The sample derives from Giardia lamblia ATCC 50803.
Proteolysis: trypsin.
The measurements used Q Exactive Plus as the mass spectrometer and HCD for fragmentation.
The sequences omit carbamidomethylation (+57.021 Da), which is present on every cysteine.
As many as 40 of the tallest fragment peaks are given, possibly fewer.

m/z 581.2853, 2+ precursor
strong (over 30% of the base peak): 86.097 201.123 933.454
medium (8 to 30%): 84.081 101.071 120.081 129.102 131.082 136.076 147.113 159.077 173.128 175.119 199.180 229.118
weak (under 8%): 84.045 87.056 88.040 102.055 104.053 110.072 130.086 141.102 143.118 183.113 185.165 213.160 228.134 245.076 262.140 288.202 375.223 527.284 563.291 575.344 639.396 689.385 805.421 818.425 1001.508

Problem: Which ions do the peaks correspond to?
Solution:
mz,ion
147.113,y1 +K
262.140,y2 +D
375.223,y3 +L
575.344,y5 +SL
689.385,y6 +N
818.425,y7 +E
933.454,y8 +D
229.118,b2 +DI
129.102,y1-H2O
130.086,y1-NH3
88.040,a1
201.123,a2
245.076,int DE
84.045,imm. E-H2O
84.081,imm. K-NH3
86.097,imm. L/I
87.056,imm. N
102.055,imm. E

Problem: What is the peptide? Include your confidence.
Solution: DIDENSLLDK
Match confidence: confident

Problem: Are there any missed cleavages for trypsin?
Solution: Missed sites: 0.